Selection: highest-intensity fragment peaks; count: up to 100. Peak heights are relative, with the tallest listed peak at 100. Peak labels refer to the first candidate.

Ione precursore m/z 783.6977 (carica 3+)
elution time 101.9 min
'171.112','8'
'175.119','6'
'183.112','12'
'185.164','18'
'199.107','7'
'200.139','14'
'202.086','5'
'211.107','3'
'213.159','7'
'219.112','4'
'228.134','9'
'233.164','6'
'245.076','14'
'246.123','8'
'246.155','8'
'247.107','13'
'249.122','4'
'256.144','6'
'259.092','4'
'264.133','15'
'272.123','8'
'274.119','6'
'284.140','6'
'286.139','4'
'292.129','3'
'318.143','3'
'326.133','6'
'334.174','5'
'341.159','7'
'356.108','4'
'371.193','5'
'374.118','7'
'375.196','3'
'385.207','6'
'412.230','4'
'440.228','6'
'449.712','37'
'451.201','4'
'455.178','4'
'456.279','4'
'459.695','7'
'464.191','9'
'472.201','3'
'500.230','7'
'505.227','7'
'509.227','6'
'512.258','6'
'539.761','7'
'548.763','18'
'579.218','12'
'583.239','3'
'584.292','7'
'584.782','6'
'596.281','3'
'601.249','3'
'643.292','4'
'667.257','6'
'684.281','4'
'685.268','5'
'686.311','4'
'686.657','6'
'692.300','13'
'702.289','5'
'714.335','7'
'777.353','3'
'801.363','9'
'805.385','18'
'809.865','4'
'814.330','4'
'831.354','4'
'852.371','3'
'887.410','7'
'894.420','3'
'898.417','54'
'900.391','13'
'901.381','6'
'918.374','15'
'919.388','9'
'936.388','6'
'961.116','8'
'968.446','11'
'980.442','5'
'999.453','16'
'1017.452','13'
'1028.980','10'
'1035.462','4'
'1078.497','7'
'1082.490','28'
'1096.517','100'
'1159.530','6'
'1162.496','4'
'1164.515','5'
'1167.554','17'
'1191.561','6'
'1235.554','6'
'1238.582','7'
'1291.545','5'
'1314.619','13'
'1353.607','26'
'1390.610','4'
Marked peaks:
175.119 y1 +R
246.155 y2 +A
375.196 y3 +E
512.258 y4 +H
643.292 y5 +M
714.335 y6 +A
801.363 y7 +S
898.417 y8 +P
449.712 y8++
999.453 y9 +T
500.230 y9++
1096.517 y10 +P
548.763 y10++
1167.554 y11 +A
1314.619 y12 +F
228.134 b2 +QV
472.201 b4 +DE
601.249 b5 +E
702.289 b6 +T
936.388 b8 +FS
1035.462 b9 +V
1078.497 y10-H2O
539.761 y10-H2O++
211.107 b2-NH3
326.133 b3-NH3
455.178 b4-NH3
583.239 b5-H2O
684.281 b6-H2O
685.268 b6-NH3
831.354 b7-H2O
918.374 b8-H2O
1017.452 b9-H2O
1164.515 b10-H2O
1235.554 b11-H2O
200.139 a2
171.112 internal PT-CO
199.107 internal PT
219.112 internal FA
245.076 internal DE
249.122 internal TF
259.092 internal EE
286.139 internal TPS
334.174 internal FSV
356.108 internal DEE-H2O
374.118 internal DEE
Best match: QVDEETFSVFAPTPSAMHEAR (confidence 0.99)
Modified residues: none
Formula: C102H153N27O35S
Calculated monoisotopic mass: 2348.0743 Da
Precursor error: -1.3 ppm
Bond coverage: 17 of 20

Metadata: The biological source of the sample is Homo sapiens. Recorded for this sample: strain: K562; treatment: none (nuclear proteome); extract: nuclear extract, FASP digest; method: label-free, SAX fractionation; fraction: SAX pH 3. Acquired with HCD fragmentation.